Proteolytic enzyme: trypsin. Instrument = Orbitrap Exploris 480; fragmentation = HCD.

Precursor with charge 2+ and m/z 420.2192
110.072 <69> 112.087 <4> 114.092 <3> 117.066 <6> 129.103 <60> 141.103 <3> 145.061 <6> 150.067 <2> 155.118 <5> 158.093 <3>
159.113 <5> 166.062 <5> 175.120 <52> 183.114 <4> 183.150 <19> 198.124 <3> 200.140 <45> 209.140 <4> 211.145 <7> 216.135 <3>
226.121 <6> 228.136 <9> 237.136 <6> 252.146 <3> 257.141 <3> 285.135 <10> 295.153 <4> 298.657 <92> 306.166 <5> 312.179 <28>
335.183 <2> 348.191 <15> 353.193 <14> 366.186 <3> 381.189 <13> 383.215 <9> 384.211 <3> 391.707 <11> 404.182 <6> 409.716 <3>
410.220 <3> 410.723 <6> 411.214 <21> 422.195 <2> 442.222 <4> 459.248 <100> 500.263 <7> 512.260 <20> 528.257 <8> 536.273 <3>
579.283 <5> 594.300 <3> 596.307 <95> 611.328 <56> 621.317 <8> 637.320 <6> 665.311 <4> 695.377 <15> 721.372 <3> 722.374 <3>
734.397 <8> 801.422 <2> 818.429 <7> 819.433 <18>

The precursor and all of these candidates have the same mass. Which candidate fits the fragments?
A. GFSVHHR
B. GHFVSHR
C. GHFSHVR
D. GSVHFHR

It is D, GSVHFHR. b and y ion matches: 5 for A, 5 for B, 3 for C and 11 for D.

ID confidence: 0.99
Assigned peaks: {"110.072": "imm. H", "112.087": "imm. R-NH3", "117.066": "a2", "145.061": "b2", "158.093": "y1-NH3", "175.120": "y1", "209.140": "int VH-CO", "216.135": "a3", "226.121": "b3-H2O", "237.136": "int VH", "257.141": "int HF-CO", "285.135": "int HF", "295.153": "y2-NH3", "298.657": "y4^2+", "312.179": "y2", "348.191": "y5^2+", "353.193": "a4", "381.189": "b4", "391.707": "y6^2+", "411.214": "precursor-H2O^2+", "422.195": "int HFH", "442.222": "y3-NH3", "459.248": "y3", "500.263": "a5", "528.257": "b5", "579.283": "y4-NH3", "596.307": "y4", "695.377": "y5"}